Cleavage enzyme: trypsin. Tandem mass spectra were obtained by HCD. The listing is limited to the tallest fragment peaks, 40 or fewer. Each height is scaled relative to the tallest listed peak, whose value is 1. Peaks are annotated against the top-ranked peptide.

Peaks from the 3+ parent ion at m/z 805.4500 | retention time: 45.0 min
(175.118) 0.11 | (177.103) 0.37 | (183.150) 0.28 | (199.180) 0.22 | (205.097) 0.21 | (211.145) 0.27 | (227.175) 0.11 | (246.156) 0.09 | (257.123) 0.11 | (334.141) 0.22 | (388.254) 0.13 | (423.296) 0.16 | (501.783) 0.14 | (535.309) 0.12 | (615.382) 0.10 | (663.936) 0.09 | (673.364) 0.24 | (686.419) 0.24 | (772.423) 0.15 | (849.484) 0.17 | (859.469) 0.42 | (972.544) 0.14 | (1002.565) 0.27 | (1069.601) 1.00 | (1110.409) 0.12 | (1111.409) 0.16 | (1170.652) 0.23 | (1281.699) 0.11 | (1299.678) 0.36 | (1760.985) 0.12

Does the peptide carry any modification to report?
No modification to report.

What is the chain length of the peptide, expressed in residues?
It contains 22 residues.

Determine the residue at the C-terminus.
The residue is arginine (R).

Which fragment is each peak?
175.118,y1
183.150,internal PI-CO
199.180,a2
211.145,internal PI
227.175,b2
246.156,y2
535.309,y10^2
673.364,y6
772.423,y7
859.469,y8
972.544,y9
1002.565,b9
1069.601,y10
1170.652,y11
1281.699,y12-H2O
1299.678,y12

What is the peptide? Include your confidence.
LLYQSLVNAIETPISVQEAVAR 0.99

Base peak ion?
The signal at m/z 1069.601 is annotated y10: the last 10 residues (PISVQEAVAR), charge 1+.